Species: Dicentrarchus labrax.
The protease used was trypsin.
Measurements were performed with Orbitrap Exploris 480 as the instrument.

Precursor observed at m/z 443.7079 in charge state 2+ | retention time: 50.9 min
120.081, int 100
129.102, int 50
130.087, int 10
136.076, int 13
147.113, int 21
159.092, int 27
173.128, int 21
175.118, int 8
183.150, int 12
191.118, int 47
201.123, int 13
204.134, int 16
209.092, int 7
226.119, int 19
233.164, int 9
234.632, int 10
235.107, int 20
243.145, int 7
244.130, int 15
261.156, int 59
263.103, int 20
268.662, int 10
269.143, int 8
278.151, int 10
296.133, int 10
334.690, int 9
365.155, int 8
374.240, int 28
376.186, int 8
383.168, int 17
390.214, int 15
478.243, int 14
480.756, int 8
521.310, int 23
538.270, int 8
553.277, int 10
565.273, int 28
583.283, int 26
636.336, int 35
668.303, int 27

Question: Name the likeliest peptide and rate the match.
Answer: AFDYWGK
Reliability: high

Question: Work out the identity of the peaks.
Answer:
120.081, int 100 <imm F>
129.102, int 50 <y1-H2O>
130.087, int 10 <y1-NH3>
136.076, int 13 <imm Y>
147.113, int 21 <y1>
159.092, int 27 <imm W>
173.128, int 21 <none>
175.118, int 8 <none>
183.150, int 12 <none>
191.118, int 47 <a2>
201.123, int 13 <none>
204.134, int 16 <y2>
209.092, int 7 <none>
226.119, int 19 <none>
233.164, int 9 <none>
234.632, int 10 <none>
235.107, int 20 <none>
243.145, int 7 <none>
244.130, int 15 <none>
261.156, int 59 <none>
263.103, int 20 <none>
268.662, int 10 <none>
269.143, int 8 <none>
278.151, int 10 <none>
296.133, int 10 <none>
334.690, int 9 <none>
365.155, int 8 <none>
374.240, int 28 <none>
376.186, int 8 <none>
383.168, int 17 <none>
390.214, int 15 <y3>
478.243, int 14 <none>
480.756, int 8 <none>
521.310, int 23 <none>
538.270, int 8 <none>
553.277, int 10 <y4>
565.273, int 28 <none>
583.283, int 26 <none>
636.336, int 35 <none>
668.303, int 27 <y5>

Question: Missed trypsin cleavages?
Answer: No, none.